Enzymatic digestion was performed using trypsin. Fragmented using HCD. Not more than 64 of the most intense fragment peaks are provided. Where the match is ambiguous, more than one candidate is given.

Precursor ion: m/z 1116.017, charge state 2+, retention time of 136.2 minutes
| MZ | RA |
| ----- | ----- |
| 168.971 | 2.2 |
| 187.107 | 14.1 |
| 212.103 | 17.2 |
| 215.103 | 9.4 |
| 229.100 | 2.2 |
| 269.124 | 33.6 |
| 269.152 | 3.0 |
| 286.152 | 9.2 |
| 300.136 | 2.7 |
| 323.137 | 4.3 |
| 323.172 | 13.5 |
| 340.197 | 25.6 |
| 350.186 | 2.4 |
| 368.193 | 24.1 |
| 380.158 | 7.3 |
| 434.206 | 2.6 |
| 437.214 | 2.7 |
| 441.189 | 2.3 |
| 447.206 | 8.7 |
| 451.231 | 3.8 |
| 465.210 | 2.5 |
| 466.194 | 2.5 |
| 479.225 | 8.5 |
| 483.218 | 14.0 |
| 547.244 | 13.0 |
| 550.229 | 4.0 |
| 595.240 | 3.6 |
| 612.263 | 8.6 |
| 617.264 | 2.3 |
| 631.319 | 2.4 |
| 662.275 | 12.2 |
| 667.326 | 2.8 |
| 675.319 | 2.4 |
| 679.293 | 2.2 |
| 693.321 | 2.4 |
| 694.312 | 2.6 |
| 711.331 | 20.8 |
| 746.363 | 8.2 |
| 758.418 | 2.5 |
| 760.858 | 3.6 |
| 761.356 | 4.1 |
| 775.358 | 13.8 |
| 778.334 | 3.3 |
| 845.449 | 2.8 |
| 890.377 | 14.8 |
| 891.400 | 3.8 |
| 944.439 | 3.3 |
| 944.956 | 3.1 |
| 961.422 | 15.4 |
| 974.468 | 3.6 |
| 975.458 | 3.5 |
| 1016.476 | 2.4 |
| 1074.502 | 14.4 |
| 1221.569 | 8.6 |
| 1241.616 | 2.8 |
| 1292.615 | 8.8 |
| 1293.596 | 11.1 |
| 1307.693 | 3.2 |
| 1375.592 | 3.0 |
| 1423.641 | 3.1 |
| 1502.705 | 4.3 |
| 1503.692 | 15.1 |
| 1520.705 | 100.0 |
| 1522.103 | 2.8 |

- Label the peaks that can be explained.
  {"y5": 547.244, "y6 +D": 662.275, "y7 +L": 775.358, "y8 +D": 890.377, "y9 +A": 961.422, "y10 +I": 1074.502, "y11 +F": 1221.569, "y12 +A": 1292.615, "y13 +M": 1423.641, "y14 +P": 1520.705, "y14^2+": 760.858, "y18^2+": 944.439, "b2 +DV": 215.103, "b6": 612.263, "b7 +V": 711.331, "y14-18": 1502.705, "y14-17": 1503.692, "b6-17": 595.240, "b7-18": 693.321, "b7-17": 694.312, "a2": 187.107, "PN internal": 212.103, "PM internal": 229.100, "PNG internal": 269.124, "PMA internal": 300.136, "PNGV internal": 368.193, "PMAF internal": 447.206, "y14^2+ isotope": 761.356}

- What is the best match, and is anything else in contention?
  1. DVEPNGVPMAFIADLDNNGDK (prob. 0.99)

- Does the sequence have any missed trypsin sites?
  None were missed.

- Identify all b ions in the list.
  b2, b6 and b7.

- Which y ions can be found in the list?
  y5, y6, y7, y8, y9, y10, y11, y12, y13, y14 and y18.

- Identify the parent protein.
  Uncharacterized protein (Bd0991, Q6MP73, Bdellovibrio bacteriovorus), residues 74 to 94.